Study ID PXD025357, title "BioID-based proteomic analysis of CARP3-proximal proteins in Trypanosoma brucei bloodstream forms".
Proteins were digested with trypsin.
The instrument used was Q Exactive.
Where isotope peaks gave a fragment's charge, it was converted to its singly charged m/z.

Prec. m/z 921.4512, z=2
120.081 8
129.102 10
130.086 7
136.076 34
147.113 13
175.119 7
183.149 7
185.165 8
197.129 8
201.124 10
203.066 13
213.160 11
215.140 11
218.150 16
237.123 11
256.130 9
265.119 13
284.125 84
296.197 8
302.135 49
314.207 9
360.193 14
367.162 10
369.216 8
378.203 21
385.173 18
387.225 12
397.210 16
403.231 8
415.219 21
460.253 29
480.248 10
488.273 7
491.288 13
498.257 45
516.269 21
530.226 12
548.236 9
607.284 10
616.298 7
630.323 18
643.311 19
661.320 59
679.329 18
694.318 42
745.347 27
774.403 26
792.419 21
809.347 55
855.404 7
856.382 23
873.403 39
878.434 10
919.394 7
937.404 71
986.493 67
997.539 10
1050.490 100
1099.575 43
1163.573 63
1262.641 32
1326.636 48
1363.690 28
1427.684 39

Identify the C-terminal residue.
Lysine [K].

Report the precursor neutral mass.
1840.888 Da, i.e. (m/z − 1.00728) × 2.

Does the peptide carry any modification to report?
Yes. Modification entry: deamidation on N1 and oxidation on M12.

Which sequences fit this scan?
N[+0.9840]SVLTYLLQDSM[+15.9949]GGQAK (almost certain)

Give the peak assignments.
[(129.102, "y1-H2O"), (130.086, "y1-NH3"), (136.076, "imm(Y)"), (147.113, "y1"), (185.165, "internal-VL-CO"), (197.129, "internal-LT-H2O"), (201.124, "y2-NH3"), (203.066, "b2"), (213.160, "internal-VL"), (215.140, "internal-LT"), (218.150, "y2"), (237.123, "internal-TY-CO"), (265.119, "internal-TY"), (284.125, "b3-H2O"), (296.197, "internal-VLT-H2O"), (302.135, "b3"), (314.207, "internal-VLT"), (360.193, "internal-LTY-H2O"), (378.203, "internal-LTY"), (387.225, "a4"), (397.210, "b4-H2O"), (403.231, "y4"), (415.219, "b4"), (460.253, "y5"), (488.273, "a5"), (491.288, "internal-LTYL"), (498.257, "b5-H2O"), (516.269, "b5"), (607.284, "y6"), (630.323, "y7-CH4SO"), (661.320, "b6-H2O"), (679.329, "b6"), (694.318, "y7"), (745.347, "y8-CH4SO"), (774.403, "b7-H2O"), (792.419, "b7"), (809.347, "y8"), (873.403, "y9-CH4SO"), (919.394, "y9-H2O"), (937.404, "y9"), (986.493, "y10-CH4SO"), (1050.490, "y10"), (1099.575, "y11-CH4SO"), (1163.573, "y11"), (1262.641, "y12-CH4SO"), (1326.636, "y12"), (1363.690, "y13-CH4SO"), (1427.684, "y13")]